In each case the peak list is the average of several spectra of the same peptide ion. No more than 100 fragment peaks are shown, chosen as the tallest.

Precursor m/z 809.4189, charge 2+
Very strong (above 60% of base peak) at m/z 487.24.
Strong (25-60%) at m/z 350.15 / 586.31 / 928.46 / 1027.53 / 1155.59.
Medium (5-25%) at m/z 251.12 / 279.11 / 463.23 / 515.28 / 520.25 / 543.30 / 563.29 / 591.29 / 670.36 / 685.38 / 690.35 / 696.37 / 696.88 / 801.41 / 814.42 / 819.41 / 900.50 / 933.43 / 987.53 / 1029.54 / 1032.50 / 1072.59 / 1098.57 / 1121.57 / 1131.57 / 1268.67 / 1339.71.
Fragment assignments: 487.24 [y5] | 586.31 [y6 +V] | 685.38 [y7 +V] | 814.42 [y8 +E] | 928.46 [y9 +N] | 1027.53 [y10 +V] | 1098.57 [y11 +A] | 1155.59 [y12 +G] | 1268.67 [y13 +L] | 1339.71 [y14 +A] | 670.36 [y14^2] | 279.11 [b2 +FM] | 350.15 [b3 +A] | 463.23 [b4 +L] | 520.25 [b5 +G] | 591.29 [b6 +A] | 690.35 [b7 +V] | 933.43 [b9 +NE] | 1032.50 [b10 +V] | 1131.57 [b11 +V] | 251.12 [a2] | 563.29 [a6]
Proposed peptides:
#1 FMALGAVNEVVPDAGK 99%
Monoisotopic mass: 1616.8232 Da; Share of listed intensity explained: 71%; Backbone bonds with an ion: 10 of 15; Stretches of unproven order: F1-M2, P12-K16

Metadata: The origin of the sample is Zea mays. Fragmented using CID.